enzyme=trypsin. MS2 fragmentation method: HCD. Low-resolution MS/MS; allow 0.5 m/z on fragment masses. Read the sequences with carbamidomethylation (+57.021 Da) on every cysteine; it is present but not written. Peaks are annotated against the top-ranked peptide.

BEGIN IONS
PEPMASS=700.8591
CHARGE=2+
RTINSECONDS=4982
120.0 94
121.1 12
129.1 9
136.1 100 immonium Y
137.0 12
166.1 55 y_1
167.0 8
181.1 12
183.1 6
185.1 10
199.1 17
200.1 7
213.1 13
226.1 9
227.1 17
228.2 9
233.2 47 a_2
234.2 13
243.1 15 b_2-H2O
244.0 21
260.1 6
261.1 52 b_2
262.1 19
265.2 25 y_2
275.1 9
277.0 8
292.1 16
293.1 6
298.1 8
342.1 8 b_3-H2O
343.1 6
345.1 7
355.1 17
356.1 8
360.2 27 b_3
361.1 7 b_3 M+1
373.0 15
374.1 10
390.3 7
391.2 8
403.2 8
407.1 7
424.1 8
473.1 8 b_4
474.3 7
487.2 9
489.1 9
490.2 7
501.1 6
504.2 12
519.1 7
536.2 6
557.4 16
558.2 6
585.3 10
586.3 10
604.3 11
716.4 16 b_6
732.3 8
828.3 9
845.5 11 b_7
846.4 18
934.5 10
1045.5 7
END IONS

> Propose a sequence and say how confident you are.
FLVLENEYQVF
Conf.: 99%

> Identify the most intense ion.
m/z 136.1 is identified as immonium Y, representing the immonium ion of tyrosine.

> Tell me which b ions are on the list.
b2, b3, b4, b6 and b7.

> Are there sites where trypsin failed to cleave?
Missed sites: 0.